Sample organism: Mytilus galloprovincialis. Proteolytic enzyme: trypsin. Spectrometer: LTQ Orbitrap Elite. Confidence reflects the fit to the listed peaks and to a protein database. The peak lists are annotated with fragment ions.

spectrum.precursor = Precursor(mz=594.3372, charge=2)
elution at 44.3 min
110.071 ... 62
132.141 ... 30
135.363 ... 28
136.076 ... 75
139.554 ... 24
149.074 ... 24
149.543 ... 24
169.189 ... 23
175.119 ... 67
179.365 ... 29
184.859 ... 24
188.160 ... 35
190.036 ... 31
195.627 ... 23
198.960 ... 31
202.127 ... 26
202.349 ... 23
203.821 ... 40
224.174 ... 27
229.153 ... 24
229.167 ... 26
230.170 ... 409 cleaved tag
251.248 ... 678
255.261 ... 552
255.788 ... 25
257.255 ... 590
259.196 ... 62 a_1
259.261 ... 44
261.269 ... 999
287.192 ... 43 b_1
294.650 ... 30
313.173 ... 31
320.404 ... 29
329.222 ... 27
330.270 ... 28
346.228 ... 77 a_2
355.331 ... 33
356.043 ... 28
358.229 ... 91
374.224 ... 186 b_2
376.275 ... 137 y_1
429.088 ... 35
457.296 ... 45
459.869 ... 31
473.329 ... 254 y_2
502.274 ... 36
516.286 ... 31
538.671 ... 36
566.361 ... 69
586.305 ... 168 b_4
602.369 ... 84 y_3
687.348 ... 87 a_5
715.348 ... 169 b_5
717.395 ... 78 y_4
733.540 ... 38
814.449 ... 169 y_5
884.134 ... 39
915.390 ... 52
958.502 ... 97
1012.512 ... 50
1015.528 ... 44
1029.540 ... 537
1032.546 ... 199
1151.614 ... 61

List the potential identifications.
#1 [TMT6plex]-GSPDEPK[TMT6plex] [0.99]

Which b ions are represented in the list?
b1, b2, b4 and b5.

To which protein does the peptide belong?
Thioredoxin domain-containing protein (MGAL_10B078904, A0A8B6DZP1), residues 147 to 153.

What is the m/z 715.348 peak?
m/z 715.348, ion b_5, the first 5 residues (GSPDE), charge 1+.

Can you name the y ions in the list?
y1, y2, y3, y4 and y5.